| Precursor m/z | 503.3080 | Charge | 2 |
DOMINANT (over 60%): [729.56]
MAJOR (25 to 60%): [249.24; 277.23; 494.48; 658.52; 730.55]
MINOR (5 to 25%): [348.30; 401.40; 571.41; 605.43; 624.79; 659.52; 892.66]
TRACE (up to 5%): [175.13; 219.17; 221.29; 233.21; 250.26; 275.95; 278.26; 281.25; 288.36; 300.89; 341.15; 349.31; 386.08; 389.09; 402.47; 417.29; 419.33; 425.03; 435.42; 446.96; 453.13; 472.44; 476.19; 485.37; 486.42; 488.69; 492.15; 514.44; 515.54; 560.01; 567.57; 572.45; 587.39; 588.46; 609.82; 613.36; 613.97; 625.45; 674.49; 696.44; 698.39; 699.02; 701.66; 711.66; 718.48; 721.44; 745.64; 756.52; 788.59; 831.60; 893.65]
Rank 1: IYASGLIIR (very strong)
Modified residues: none
Intensity explained: 83%
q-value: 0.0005
Measured neutral mass: 1004.601 Da
Residues the ladder does not order: none
Peak labels: 175.13 is y1 +R, 288.36 is y2 +I, 401.40 is y3 +I, 514.44 is y4 +L, 571.41 is y5 +G, 658.52 is y6 +S, 729.56 is y7 +A, 892.66 is y8 +Y, 446.96 is y8^2+, 277.23 is b2 +IY, 348.30 is b3 +A, 435.42 is b4 +S, 605.43 is b6 +GL, 718.48 is b7 +I, 831.60 is b8 +I, 711.66 is y7-18, 417.29 is b4-18, 249.24 is a2, 494.48 is p-18^2+, 402.47 is y3 iso1, 572.45 is y5 iso1, 659.52 is y6 iso1, 730.55 is y7 iso1, 893.65 is y8 iso1

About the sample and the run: The study's record names Bathymodiolus thermophilus and Bathymodiolus azoricus. Digestion was done with trypsin. Fragment tolerance: 0.5 m/z.